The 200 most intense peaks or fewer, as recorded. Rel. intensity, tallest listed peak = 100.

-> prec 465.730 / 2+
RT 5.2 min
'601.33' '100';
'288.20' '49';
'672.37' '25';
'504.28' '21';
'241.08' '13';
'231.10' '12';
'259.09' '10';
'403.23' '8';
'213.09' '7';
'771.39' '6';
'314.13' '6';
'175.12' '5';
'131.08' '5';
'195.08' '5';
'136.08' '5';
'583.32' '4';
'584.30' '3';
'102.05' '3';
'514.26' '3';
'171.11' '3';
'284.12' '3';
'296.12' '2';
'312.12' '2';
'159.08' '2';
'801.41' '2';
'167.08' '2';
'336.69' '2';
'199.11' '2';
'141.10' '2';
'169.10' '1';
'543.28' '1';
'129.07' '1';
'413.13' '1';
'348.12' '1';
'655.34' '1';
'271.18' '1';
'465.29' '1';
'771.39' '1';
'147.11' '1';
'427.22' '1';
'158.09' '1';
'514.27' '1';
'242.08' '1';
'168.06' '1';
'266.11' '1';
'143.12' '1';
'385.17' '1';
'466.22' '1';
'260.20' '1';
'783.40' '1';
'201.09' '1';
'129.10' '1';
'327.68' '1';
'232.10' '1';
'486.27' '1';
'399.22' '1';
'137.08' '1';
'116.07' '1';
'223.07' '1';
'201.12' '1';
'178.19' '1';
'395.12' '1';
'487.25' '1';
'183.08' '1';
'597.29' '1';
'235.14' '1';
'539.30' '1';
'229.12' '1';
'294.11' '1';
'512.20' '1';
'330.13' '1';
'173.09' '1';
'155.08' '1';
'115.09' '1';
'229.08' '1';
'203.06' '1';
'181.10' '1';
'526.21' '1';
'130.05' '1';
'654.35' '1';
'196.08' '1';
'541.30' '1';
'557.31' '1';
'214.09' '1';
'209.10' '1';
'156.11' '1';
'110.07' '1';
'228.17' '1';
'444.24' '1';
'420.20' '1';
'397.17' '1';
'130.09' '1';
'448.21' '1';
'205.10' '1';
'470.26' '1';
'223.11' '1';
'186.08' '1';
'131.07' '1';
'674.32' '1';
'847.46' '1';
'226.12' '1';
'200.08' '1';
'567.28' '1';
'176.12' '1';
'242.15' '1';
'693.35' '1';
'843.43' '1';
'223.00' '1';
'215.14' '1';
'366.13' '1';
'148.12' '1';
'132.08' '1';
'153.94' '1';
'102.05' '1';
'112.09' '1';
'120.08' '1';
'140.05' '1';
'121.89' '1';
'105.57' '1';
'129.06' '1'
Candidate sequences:
1. EEAPTDLR (99%)
Monoisotopic mass: 929.4454 Da | Cleavages seen: 7 of 7 | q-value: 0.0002 | Stretches of unproven order: none
Identified fragments:
ion	m/z
a1	102.05
imm(R-NH3)	112.09
int(AP-CO)	141.10
y1-NH3	158.09
int(AP)	169.10
int(PT-CO)	171.11
int(EA-CO)	173.09
y1	175.12
y1+i	176.12
int(PT-H2O)	181.10
int(EA-H2O)	183.08
int(PT)	199.11
int(EA)	201.09
int(DL-CO)	201.12
int(DL)	229.12
a2	231.10
a2+i	232.10
b2-H2O	241.08
b2-H2O+i	242.08
b2	259.09
y2-NH3	271.18
y2	288.20
int(PTD-H2O)	296.12
b3-H2O	312.12
int(PTD)	314.13
y6-H2O²⁺	327.68
b3	330.13
y6²⁺	336.69
int(APTD)	385.17
y3	403.23
int(PTDL)	427.22
y4-H2O	486.27
y4-NH3	487.25
y4	504.28
y5-H2O	583.32
y5-NH3	584.30
y5	601.33
y6-H2O	654.35
y6-NH3	655.34
y6	672.37
y7-H2O	783.40
y7	801.41

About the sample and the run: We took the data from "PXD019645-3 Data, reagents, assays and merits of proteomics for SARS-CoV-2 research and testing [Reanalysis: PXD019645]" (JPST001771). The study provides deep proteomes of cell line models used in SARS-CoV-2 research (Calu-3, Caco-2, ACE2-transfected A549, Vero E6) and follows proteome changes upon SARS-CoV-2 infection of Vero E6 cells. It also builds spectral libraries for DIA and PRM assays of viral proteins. Sample details: material: cells. Protein cleavage by trypsin. Mass spectrometer: Orbitrap Fusion Lumos.